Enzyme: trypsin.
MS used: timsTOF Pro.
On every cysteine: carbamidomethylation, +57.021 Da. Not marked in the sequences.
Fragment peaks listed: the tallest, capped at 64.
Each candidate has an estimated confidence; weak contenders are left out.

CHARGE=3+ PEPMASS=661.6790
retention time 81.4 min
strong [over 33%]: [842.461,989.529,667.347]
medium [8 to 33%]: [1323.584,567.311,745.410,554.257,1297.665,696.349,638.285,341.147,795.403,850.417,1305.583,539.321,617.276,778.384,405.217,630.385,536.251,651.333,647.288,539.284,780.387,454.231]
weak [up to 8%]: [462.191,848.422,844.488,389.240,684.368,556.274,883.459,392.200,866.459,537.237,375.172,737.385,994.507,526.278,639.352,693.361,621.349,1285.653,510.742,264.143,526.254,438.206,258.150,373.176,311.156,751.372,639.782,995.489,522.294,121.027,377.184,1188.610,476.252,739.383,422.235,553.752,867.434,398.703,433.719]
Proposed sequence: QYVYLQAQFPDQLLEK - 99%
Mods: none; Calculated monoisotopic mass: 1982.0149 Da; Error: +0.1 ppm; Share of listed intensity explained: 53%; Backbone bonds with an ion: 8 of 15; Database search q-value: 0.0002; Measured neutral mass: 1982.015 Da; Stretches of unproven order: Q1-Y4, A7-Q8, Q12-L13, L14-K16
Assignments:
389.240 y3
630.385 y5
745.410 y6
842.461 y7
989.529 y8
1188.610 y10
554.257 b4
667.347 b5
795.403 b6
994.507 b8
536.251 b4-H2O
537.237 b4-NH3
778.384 b6-NH3
848.422 b7-H2O
639.352 a5
341.147 int(PDQ)
405.217 int(YLQ)
454.231 int(PDQL)
476.252 int(YLQA)
539.284 int(YVYL)
567.311 int(PDQLL)